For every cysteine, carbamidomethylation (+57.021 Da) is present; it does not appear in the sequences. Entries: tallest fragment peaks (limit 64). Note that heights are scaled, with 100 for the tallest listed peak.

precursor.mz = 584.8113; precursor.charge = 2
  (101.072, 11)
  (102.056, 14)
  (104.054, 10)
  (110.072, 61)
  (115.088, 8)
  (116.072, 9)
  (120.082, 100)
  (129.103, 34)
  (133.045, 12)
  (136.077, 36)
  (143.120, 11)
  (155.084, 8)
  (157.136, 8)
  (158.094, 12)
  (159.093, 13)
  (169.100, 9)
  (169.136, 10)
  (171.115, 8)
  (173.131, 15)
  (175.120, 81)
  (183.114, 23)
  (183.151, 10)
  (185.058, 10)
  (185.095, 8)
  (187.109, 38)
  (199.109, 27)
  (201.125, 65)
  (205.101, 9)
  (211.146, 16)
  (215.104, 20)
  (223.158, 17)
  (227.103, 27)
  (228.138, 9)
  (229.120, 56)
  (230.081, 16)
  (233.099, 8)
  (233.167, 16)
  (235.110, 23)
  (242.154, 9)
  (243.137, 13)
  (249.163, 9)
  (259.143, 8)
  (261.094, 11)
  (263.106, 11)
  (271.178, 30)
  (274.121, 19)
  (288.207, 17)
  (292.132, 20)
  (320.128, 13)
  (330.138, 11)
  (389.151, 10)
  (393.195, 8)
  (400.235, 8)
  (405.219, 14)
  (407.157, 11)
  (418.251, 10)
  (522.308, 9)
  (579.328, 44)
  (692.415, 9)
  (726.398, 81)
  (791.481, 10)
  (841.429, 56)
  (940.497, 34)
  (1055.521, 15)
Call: LDVDFGSFIR
Confidence in the match: high, 99%
Modified residues: none; Share of listed intensity explained: 58%; Bond coverage: 8 of 9; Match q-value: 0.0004
Annotated peaks: 120.082 (imm. F) | 158.094 (y1-NH3) | 175.120 (y1) | 187.109 (internal DV-CO) | 201.125 (a2) | 205.101 (internal FG) | 215.104 (internal DV) | 229.120 (b2) | 235.110 (internal SF) | 263.106 (internal DF) | 271.178 (y2-NH3) | 274.121 (internal FGS-H2O) | 288.207 (y2) | 292.132 (internal FGS) | 320.128 (internal DFG) | 405.219 (internal GSFI) | 407.157 (internal DFGS) | 418.251 (y3-NH3) | 522.308 (y4) | 579.328 (y5) | 726.398 (y6) | 841.429 (y7) | 940.497 (y8) | 1055.521 (y9)

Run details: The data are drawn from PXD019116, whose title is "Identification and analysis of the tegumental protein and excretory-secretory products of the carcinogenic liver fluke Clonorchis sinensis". Species in the dataset: Rattus norvegicus and Clonorchis sinensis. Sample conditions: time: adult stage. The proteins had been digested by trypsin. Instrument: LTQ Orbitrap Elite.